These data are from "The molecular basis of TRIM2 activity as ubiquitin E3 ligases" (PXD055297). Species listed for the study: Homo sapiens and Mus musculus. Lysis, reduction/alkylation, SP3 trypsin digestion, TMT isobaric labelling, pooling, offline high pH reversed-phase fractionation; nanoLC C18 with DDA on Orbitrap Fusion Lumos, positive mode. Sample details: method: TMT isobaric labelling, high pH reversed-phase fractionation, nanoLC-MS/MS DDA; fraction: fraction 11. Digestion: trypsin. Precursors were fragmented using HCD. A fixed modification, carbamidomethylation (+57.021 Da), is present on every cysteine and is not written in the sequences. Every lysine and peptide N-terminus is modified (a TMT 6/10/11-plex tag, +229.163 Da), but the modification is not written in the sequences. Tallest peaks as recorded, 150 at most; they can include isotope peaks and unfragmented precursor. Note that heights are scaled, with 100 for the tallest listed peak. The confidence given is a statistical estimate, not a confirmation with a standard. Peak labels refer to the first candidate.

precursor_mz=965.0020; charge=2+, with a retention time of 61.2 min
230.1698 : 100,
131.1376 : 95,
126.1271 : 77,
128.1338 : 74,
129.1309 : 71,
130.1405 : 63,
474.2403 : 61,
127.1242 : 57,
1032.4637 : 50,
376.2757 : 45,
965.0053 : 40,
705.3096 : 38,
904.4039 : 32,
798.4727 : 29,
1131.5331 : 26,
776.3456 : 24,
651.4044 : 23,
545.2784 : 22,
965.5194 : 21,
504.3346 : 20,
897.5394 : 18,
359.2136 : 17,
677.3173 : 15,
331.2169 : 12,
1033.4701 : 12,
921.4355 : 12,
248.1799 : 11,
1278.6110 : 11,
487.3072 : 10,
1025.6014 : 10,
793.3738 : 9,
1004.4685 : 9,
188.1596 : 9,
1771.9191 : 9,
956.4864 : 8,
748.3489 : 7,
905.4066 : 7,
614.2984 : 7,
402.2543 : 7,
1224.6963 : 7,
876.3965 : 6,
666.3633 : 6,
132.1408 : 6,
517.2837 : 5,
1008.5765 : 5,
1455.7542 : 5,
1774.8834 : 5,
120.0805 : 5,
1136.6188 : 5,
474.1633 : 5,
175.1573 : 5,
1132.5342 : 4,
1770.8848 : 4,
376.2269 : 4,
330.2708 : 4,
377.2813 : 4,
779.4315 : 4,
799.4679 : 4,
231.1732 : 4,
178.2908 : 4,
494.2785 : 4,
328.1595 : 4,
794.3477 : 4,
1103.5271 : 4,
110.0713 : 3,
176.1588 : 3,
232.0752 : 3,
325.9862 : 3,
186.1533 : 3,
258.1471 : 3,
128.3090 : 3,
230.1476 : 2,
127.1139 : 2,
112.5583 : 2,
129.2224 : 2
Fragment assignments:
120.0805,imm. F
126.1271,reporter ion
127.1242,reporter ion
128.1338,reporter ion
129.1309,reporter ion
130.1405,reporter ion
131.1376,reporter ion
132.1408,reporter ion M+1
230.1698,tag ion
231.1732,tag ion M+1
232.0752,internal AC
328.1595,internal AQQ
331.2169,a1
359.2136,b1
376.2757,y1
377.2813,y1 M+1
474.2403,b2
487.3072,y2-NH3
504.3346,y2
517.2837,a3
545.2784,b3
651.4044,y3
677.3173,a4
705.3096,b4
748.3489,a5
776.3456,b5
798.4727,y4
897.5394,y5
904.4039,b6
905.4066,b6 M+1
956.4864,prec-NH3²⁺
965.0053,prec²⁺
1004.4685,a7
1008.5765,y6-NH3
1025.6014,y6
1032.4637,b7
1033.4701,b7 M+1
1131.5331,b8
1132.5342,b8 M+1
1224.6963,y8
1278.6110,b9
1455.7542,y10
Possible peptides:
1. EDACAQQVFFQK (99%)
Backbone bonds with an ion: 11 of 11
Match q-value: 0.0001
Protein's organism: Mus musculus
Precursor neutral mass: 1927.989 Da
Order taken from the database: none